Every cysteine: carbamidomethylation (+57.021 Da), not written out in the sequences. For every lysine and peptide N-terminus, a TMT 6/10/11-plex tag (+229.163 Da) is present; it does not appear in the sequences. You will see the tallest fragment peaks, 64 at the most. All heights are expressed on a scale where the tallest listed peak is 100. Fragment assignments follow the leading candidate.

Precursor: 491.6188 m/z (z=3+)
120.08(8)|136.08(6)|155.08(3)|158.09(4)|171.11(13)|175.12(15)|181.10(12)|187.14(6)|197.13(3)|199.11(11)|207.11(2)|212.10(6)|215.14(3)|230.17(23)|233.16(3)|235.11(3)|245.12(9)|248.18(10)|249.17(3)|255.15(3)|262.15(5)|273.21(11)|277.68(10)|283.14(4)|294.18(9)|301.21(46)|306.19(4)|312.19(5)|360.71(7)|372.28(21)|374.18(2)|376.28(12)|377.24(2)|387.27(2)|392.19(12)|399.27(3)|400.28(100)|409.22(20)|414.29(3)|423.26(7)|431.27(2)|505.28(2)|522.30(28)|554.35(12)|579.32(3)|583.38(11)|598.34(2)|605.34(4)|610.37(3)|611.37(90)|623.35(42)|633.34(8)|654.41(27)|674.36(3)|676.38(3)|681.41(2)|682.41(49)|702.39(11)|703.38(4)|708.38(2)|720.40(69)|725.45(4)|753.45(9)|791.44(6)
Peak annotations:
- 120.08: immonium F
- 155.08: int(PG)
- 158.09: y1-NH3
- 171.11: int(PT-CO)
- 175.12: y1
- 181.10: int(PT-H2O)
- 187.14: int(TI-CO)
- 197.13: int(VP)
- 199.11: int(PT)
- 207.11: int(FS-CO)
- 212.10: int(PGG)
- 215.14: int(TI)
- 230.17: whole tag
- 235.11: int(FS)
- 245.12: y2-NH3
- 262.15: y2
- 273.21: a1
- 283.14: int(PGGA)
- 294.18: int(PTI-H2O)
- 301.21: b1
- 312.19: int(PTI)
- 360.71: y6++
- 372.28: a2
- 392.19: y3-NH3
- 400.28: b2
- 409.22: y3
- 505.28: y4-NH3
- 522.30: y4
- 554.35: b4
- 583.38: a5
- 605.34: y5-H2O
- 611.37: b5
- 623.35: y5
- 654.41: a6
- 682.41: b6
- 702.39: y6-H2O
- 703.38: y6-NH3
- 720.40: y6
- 725.45: a7
- 753.45: b7
- 791.44: y7
Peptide call: AVPGGAAPTIFSR - almost certain, 99%
Molecular formula: C64[13C]4H110N17[15N]O18 | Theoretical neutral mass: 1471.8350 Da | Precursor error: -0.3 ppm | Explained intensity: 88% | Bonds covered: 11 of 12

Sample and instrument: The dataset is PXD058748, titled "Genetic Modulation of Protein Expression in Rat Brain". Derived from Rattus norvegicus. Conditions of this sample: material: whole brain. Enzymatic digestion was performed using trypsin. The mass spectrometer used was Orbitrap Fusion, with HCD as the fragmentation method.